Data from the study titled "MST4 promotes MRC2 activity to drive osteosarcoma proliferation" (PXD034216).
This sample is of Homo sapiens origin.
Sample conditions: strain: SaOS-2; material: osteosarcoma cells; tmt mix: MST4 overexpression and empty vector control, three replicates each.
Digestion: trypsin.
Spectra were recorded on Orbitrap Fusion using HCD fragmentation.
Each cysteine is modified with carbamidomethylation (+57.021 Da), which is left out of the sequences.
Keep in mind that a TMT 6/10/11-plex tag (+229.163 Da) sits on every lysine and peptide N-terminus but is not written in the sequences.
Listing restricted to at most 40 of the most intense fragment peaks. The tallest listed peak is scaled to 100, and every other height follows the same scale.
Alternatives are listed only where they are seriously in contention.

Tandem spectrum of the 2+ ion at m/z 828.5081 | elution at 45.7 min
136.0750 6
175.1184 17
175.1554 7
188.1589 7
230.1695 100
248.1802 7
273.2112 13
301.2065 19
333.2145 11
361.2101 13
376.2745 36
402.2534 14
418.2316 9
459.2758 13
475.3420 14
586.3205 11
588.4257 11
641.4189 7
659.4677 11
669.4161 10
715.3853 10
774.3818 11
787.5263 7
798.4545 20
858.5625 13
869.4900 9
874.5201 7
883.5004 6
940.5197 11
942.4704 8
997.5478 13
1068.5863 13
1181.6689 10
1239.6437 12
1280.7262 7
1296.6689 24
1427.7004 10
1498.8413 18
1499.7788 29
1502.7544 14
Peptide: ATGPLEAQALVK
Certainty: 0.99
Modifications: only the fixed ones
Chemical formula: C69[13C]8H132N16[15N]2O21
Monoisotopic mass: 1655.0024 Da
Precursor error: -0.4 ppm
Intensity explained: 58%
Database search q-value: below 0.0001
Neutral mass: 1655.002 Da
Interpreted peaks: cleaved tag = 230.1695; a1 = 273.2112; b1 = 301.2065; y1 = 376.2745; b2 = 402.2534; b3 = 459.2758; y2 = 475.3420; y3 = 588.4257; a5 = 641.4189; y4 = 659.4677; b5 = 669.4161; y5 = 787.5263; b6 = 798.4545; y6 = 858.5625; b7 = 869.4900; b8 = 997.5478; b9 = 1068.5863; b10 = 1181.6689; b11 = 1280.7262